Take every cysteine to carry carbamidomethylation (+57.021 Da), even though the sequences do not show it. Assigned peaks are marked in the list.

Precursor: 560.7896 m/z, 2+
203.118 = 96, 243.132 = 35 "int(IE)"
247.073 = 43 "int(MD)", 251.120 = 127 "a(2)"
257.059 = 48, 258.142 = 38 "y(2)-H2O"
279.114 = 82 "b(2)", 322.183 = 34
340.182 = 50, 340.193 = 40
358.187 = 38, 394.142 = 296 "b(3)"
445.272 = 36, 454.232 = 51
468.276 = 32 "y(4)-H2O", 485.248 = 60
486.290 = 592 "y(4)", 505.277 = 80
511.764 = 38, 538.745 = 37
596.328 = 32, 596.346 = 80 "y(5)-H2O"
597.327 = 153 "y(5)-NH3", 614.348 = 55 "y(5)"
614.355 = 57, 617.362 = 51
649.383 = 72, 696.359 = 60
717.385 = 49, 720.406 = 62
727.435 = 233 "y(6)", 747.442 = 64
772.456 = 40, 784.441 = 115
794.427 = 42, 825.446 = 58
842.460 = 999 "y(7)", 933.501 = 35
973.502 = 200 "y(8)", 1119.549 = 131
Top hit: FMDLQPIEK (confident, 99%)
Modifications: none | Precursor error: +1.1 ppm | Explained intensity: 67% | Backbone bonds with an ion: 5 of 8 | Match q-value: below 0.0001 | Taxon: Caulobacter vibrioides | Neutral mass: 1119.565 Da | Order not fixed by the main ion series: P6-K9

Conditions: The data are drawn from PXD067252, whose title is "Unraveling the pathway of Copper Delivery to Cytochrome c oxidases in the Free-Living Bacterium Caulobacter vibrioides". Source species: Caulobacter vibrioides NA1000. Experimental condition: strain: NA1000; material: whole cells. The digesting enzyme was trypsin. Spectrometer: timsTOF Pro.